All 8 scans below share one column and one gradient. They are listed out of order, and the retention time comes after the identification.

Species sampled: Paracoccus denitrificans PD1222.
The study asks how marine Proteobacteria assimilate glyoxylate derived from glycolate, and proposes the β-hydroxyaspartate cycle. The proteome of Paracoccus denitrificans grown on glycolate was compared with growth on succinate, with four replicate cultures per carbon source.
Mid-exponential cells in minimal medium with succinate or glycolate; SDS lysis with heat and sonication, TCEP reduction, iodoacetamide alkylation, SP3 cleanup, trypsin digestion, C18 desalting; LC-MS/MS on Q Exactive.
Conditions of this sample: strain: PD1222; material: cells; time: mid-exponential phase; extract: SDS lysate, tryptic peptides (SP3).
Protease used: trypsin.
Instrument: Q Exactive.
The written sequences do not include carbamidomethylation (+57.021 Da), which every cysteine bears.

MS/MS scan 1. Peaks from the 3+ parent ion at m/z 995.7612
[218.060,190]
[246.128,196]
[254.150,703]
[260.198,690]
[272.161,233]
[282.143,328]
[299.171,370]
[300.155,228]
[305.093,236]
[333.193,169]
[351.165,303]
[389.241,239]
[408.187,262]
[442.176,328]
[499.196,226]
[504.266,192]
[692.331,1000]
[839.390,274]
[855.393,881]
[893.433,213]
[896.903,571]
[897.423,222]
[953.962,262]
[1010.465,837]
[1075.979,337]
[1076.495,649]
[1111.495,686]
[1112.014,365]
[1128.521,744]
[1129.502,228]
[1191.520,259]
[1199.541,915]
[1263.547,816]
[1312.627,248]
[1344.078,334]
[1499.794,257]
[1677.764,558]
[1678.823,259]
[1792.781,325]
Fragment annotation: 260.198 y2 +IK | 389.241 y3 +E | 504.266 y4 +D | 692.331 y6 +GM | 855.393 y7 +Y | 1199.541 y10 +ACI | 1312.627 y11 +L | 1677.764 y15 | 839.390 y15 2+ | 1792.781 y16 +D | 896.903 y16 2+ | 1010.465 y18 2+ +NI | 1075.979 y19 2+ +M | 1111.495 y20 2+ +A | 1191.520 y21 2+ +C | 1263.547 y23 2+ +GS | 300.155 b3 +EGI | 282.143 b3-H2O | 442.176 b4-H2O | 499.196 b5-H2O | 272.161 a3 | 218.060 int CG | 305.093 int CGS
Candidate: EGICGSCAMNIDGGNHLACIYGMDEIK
Certainty: 0.99
Close rivals: -
Elution time: 85.8 minutes

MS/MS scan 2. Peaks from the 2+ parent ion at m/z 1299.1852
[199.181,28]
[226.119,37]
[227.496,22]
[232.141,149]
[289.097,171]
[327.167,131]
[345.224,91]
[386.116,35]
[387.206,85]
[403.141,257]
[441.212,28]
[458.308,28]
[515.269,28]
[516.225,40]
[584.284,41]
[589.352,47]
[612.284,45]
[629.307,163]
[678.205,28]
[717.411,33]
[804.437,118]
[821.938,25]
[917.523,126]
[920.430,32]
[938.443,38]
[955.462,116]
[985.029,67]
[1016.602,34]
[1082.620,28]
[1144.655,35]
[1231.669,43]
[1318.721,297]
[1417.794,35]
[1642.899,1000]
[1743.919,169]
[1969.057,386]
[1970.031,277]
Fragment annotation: 232.141 y2 +GR | 345.224 y3 +L | 458.308 y4 +L | 589.352 y5 +M | 717.411 y6 +Q | 804.437 y7 +S | 917.523 y8 +L | 1016.602 y9 +V | 1144.655 y11 +GA | 1231.669 y12 +S | 1318.721 y13 +S | 1417.794 y14 +V | 1642.899 y16 +PQ | 821.938 y16 2+ | 1743.919 y17 +T | 1969.057 y19 +PQ | 985.029 y19 2+ | 387.206 b3 +LIC | 515.269 b4 +Q | 629.307 b5 +N | 955.462 b8 +PQT | 612.284 b5-NH3 | 938.443 b8-NH3 | 199.181 a2 | 226.119 int PQ | 289.097 int CQ | 327.167 int PQT | 403.141 int CQN | 441.212 int NPQT | 516.225 int ICQN
Candidate: LICQNPQTPQVSSGAVLSQMLLGR
Certainty: 0.99
Close rivals: -
Elution time: 107.7 minutes

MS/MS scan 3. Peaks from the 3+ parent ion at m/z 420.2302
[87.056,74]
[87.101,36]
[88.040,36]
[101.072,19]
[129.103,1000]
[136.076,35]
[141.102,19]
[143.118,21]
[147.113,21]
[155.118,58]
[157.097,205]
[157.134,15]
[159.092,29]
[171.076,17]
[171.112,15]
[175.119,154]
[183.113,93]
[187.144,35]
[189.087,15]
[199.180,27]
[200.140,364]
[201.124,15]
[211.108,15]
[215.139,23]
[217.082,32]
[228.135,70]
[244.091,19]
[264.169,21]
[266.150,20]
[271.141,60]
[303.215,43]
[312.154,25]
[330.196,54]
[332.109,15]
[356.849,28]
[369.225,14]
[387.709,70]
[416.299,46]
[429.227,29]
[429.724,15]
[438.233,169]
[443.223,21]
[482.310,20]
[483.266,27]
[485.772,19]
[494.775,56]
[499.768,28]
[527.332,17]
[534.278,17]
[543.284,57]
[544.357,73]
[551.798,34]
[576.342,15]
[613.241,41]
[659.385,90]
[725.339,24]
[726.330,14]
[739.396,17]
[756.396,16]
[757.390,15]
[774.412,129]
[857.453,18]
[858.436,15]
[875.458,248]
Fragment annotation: 175.119 y1 +R | 303.215 y2 +K | 416.299 y3 +L | 544.357 y4 +Q | 659.385 y5 +D | 330.196 y5 2+ | 774.412 y6 +D | 387.709 y6 2+ | 875.458 y7 +T | 438.233 y7 2+ | 494.775 y8 2+ +L | 551.798 y9 2+ +N | 157.097 b2 +GV | 271.141 b3 +N | 200.140 y3-NH3 2+ | 527.332 y4-NH3 | 264.169 y4-NH3 2+ | 756.396 y6-H2O | 757.390 y6-NH3 | 857.453 y7-H2O | 858.436 y7-NH3 | 429.227 y7-H2O 2+ | 429.724 y7-NH3 2+ | 485.772 y8-H2O 2+ | 543.284 y9-NH3 2+ | 534.278 b10-NH3 2+ | 129.103 a2 | 187.144 int LT-CO | 189.087 int TD-CO | 215.139 int LT | 217.082 int TD | 228.135 int NL | 244.091 int DQ | 332.109 int TDD | 87.056 immonium N | 88.040 immonium D | 101.072 immonium Q
Candidate: GVNLTDDQLKR
Certainty: 0.99
Close rivals: -
Elution time: 28.3 minutes

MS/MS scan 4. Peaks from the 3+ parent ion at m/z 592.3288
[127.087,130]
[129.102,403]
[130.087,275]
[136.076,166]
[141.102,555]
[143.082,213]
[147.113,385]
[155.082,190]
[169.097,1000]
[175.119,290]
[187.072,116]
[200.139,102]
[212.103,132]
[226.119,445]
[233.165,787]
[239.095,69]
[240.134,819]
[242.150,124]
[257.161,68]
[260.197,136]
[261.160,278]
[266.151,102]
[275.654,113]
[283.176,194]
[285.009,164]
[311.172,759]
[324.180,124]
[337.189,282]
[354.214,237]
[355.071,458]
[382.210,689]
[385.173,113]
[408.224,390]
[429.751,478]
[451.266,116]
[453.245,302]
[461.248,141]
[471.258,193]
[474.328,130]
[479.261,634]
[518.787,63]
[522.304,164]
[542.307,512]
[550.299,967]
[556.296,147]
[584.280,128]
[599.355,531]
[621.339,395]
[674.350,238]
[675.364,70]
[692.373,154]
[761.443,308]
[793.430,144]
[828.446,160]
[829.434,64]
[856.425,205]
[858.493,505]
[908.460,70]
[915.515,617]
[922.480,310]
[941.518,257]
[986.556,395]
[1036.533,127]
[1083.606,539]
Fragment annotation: 147.113 y1 +K | 260.197 y2 +L | 474.328 y4 +TI | 761.443 y7 +SAE | 858.493 y8 +P | 429.751 y8 2+ | 915.515 y9 +G | 986.556 y10 +A | 1083.606 y11 +P | 542.307 y11 2+ | 143.082 b2 +AA | 240.134 b3 +P | 311.172 b4 +A | 408.224 b5 +P | 479.261 b6 +A | 550.299 b7 +A | 621.339 b8 +A | 692.373 b9 +A | 129.102 y1-H2O | 130.087 y1-NH3 | 461.248 b6-H2O | 283.176 a4 | 451.266 a6 | 522.304 a7 | 127.087 int GP-CO | 141.102 int AP-CO | 155.082 int GP | 169.097 int AP | 226.119 int PAG | 266.151 int PAP | 337.189 int APAP | 382.210 int PAAAA | 385.173 int PSAE
Candidate: AAPAPAAAAPAGPSAETILK
Certainty: 0.99
Close rivals: -
Elution time: 59.4 minutes

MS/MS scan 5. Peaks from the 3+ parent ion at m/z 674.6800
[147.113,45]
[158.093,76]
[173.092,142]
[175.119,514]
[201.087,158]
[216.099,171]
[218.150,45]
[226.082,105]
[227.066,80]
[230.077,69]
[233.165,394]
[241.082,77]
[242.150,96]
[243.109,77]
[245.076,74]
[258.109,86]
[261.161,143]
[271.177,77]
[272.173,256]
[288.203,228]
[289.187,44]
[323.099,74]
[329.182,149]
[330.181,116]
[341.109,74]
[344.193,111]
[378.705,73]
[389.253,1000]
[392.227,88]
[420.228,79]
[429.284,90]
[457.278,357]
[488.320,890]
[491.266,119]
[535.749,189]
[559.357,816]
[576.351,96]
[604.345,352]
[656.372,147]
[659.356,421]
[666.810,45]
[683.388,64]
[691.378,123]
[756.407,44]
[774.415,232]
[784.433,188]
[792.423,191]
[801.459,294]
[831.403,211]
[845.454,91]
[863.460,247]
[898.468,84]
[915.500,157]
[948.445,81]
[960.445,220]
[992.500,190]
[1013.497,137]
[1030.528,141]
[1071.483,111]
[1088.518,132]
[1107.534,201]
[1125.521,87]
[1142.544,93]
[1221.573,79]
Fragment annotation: 175.119 y1 +R | 288.203 y2 +I | 389.253 y3 +T | 488.320 y4 +V | 559.357 y5 +A | 801.459 y7 +QN | 915.500 y8 +N | 1030.528 y9 +D | 344.193 b3 +KSQ | 457.278 b4 +I | 604.345 b5 +F | 691.378 b6 +S | 792.423 b7 +T | 863.460 b8 +A | 992.500 b9 +E | 1107.534 b10 +D | 1221.573 b11 +N | 158.093 y1-NH3 | 271.177 y2-NH3 | 656.372 y6-NH3 | 784.433 y7-NH3 | 392.227 y7-H2O 2+ | 898.468 y8-NH3 | 1013.497 y9-NH3 | 1142.544 y10-NH3 | 831.403 y15-NH3 2+ | 774.415 b7-H2O | 845.454 b8-H2O | 666.810 b12-NH3 2+ | 429.284 a4 | 576.351 a5 | 173.092 int TA | 201.087 int AE | 216.099 int SQ | 227.066 int ED-H2O | 230.077 int DN | 242.150 int QI | 243.109 int NQ | 245.076 int ED | 329.182 int SQI
Candidate: KSQIFSTAEDNQNAVTIR
Certainty: 0.99
Close rivals: -
Probable second peptide in the scan: FLQEGDPAAMAAK (2+), giving 147.113 y1 | 218.150 y2 | 261.161 b2 | 289.187 y3 | 420.228 y4 | 491.266 y5 | 659.356 y7 | 960.445 y10
Elution time: 46.5 minutes

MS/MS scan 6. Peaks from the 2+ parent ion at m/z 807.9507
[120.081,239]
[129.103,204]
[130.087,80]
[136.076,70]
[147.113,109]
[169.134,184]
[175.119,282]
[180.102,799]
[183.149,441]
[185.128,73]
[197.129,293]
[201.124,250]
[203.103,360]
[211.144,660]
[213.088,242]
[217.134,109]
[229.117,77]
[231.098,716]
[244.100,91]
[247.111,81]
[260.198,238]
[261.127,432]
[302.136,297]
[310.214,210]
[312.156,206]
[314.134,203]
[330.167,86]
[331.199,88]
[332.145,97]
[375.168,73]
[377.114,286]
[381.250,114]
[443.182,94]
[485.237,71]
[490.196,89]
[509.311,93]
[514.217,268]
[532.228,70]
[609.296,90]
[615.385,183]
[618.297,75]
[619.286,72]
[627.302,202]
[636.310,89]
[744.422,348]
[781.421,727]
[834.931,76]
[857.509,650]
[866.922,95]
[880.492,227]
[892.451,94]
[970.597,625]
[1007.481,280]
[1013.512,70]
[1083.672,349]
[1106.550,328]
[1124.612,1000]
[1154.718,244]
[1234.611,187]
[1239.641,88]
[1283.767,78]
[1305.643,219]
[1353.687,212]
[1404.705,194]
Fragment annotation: 147.113 y1 +K | 260.198 y2 +I | 615.385 y5 +QNL | 744.422 y6 +E | 857.509 y7 +L | 970.597 y8 +L | 1083.672 y9 +L | 1154.718 y10 +A | 1283.767 y11 +E | 231.098 b2 +TE | 332.145 b3 +T | 532.228 b5 +EA | 129.103 y1-H2O | 130.087 y1-NH3 | 213.088 b2-H2O | 314.134 b3-H2O | 443.182 b4-H2O | 514.217 b5-H2O | 627.302 b6-H2O | 203.103 a2 | 302.136 int TEA | 485.237 int LEQN
Candidate: TETEALLLEQNLIK
Certainty: 0.99
Close rivals: -
Elution time: 92.7 minutes

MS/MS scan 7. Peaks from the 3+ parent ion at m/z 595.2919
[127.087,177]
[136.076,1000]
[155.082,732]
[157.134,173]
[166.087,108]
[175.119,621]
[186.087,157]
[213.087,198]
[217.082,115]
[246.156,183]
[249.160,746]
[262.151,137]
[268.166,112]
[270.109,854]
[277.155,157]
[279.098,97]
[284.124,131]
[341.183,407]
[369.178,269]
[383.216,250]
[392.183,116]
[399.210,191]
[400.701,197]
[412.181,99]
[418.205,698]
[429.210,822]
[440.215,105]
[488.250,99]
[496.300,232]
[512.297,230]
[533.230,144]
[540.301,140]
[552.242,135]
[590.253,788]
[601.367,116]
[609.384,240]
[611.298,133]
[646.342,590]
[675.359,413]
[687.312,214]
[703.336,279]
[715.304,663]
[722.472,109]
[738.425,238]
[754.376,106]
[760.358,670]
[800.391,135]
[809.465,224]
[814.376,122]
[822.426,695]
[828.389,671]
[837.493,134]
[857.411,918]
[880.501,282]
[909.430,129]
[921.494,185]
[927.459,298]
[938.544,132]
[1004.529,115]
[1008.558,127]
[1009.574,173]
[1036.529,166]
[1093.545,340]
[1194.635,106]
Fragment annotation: 175.119 y1 +R | 418.205 y4 +AGD | 533.230 y5 +D | 590.253 y6 +G | 703.336 y7 +L | 760.358 y8 +G | 857.411 y9 +P | 429.210 y9 2+ | 552.242 b5 | 715.304 b6 +Y | 828.389 b7 +I | 927.459 b8 +V | 687.312 a6 | 800.391 a7 | 127.087 int PG-CO | 155.082 int PG | 249.160 int YI-CO | 268.166 int PGL | 277.155 int YI | 440.215 int PGLGD | 136.076 immonium Y
Candidate: LDEHGYIVPGLGDAGDR
Certainty: 0.99
Close rivals: -
Elution time: 62.1 minutes

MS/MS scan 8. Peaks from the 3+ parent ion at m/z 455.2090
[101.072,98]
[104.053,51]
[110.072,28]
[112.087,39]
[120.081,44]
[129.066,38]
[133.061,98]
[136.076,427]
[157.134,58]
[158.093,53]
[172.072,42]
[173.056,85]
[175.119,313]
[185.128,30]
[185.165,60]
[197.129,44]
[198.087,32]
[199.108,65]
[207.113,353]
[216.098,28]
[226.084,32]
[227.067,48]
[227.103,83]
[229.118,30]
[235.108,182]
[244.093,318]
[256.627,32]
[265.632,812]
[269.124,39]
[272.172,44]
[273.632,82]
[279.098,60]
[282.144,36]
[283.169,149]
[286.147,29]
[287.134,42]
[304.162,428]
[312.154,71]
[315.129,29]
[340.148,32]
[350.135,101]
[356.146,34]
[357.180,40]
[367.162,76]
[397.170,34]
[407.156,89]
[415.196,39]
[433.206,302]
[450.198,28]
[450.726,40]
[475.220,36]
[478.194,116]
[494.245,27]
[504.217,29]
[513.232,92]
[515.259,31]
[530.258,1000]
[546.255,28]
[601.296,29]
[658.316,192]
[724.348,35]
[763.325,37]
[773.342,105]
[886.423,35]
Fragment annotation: 175.119 y1 +R | 304.162 y2 +E | 433.206 y3 +E | 530.258 y4 +P | 265.632 y4 2+ | 601.296 y5 +A | 658.316 y6 +G | 773.342 y7 +D | 886.423 y8 +I | 235.108 b2 +AY | 350.135 b3 +D | 478.194 b4 +Q | 763.325 b7 +IDG | 158.093 y1-NH3 | 287.134 y2-NH3 | 415.196 y3-H2O | 513.232 y4-NH3 | 256.627 y4-H2O 2+ | 207.113 a2 | 450.198 a4 | 129.066 int GA | 173.056 int DG | 199.108 int PE-CO | 216.098 int DQ-CO | 227.103 int PE | 229.118 int ID | 244.093 int DQ | 279.098 int YD | 356.146 int PEE | 357.180 int DQI | 407.156 int YDQ | 101.072 immonium Q | 112.087 immonium R-NH3 | 136.076 immonium Y
Candidate: AYDQIDGAPEER
Certainty: 0.99
Close rivals: -
Elution time: 26.8 minutes